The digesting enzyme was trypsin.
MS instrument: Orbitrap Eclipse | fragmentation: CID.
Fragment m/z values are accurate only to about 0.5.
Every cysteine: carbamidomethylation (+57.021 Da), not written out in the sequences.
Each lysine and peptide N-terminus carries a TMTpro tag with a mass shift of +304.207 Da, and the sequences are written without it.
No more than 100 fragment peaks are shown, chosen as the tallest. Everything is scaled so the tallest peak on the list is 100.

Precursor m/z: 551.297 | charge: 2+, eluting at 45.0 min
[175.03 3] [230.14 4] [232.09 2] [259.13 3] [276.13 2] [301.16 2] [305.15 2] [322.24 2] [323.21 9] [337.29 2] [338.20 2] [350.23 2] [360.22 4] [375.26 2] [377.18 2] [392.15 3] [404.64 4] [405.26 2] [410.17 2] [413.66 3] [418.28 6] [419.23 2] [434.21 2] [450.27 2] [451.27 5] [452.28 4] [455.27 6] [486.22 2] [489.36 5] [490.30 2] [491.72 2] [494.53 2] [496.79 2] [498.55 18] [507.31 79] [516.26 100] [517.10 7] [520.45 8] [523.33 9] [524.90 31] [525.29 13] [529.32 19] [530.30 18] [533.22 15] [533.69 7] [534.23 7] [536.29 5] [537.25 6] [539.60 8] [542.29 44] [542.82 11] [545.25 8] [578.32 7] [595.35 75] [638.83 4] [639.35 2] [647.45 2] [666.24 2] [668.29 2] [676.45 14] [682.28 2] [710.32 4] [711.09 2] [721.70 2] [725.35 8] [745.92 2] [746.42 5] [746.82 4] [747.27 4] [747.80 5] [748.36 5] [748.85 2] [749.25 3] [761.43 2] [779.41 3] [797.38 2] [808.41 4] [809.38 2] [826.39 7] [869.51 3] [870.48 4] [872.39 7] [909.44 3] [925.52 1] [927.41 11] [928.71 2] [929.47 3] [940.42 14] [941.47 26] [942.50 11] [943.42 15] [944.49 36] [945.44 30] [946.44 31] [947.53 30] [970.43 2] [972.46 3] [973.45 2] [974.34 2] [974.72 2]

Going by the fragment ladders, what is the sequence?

A precursor at m/z 551.297 with charge 2+ means a neutral mass of 1100.579 Da.

Starting from water plus a proton (19.018), the y series reads from the C-terminus:
y1 175.03: +156.01 = R
y3 377.18: +202.15 = perhaps A + M, or D + S, or T + T (order unknown)
y5 595.35: +218.17 = perhaps A + F, or A + M(+15.99), or M + S (order unknown)
y6 710.32: +114.97 = D
Whole peptide (MH+) minus the last y ion: 391.27 = S with the terminal +304.21

b ions: N-terminus first, starting mass one proton (1.007):
b1 392.15: +391.14 = S with the terminal +304.21
b2 507.31: +115.16 = D
b4 725.35: +218.04 = perhaps A + F, or A + M(+15.99), or M + S (order unknown)
b5 826.39: +101.04 = T
b6 927.41: +101.02 = T
The gap from the last b ion to the whole peptide (MH+, less water) is 156.17, which corresponds to R

Result: SD[218.04]TTR, incomplete where a mass is shown.

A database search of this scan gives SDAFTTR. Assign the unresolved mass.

218.04: AF, 218.106 by calculation
The whole peptide comes to 1100.579 Da, against 1100.579 measured.

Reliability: 0.99
Fragment assignments:
y1: 175.03
y2-NH3: 259.13
y3-NH3: 360.22
y3: 377.18
b1: 392.15
b2-H2O: 489.36
b2-H2O+i: 490.30
b2: 507.31
precursor-H2O²⁺: 542.29
y5: 595.35
y6: 710.32
b4: 725.35
b5-H2O: 808.41
b5-H2O+i: 809.38
b5: 826.39
b6-H2O: 909.44
b6: 927.41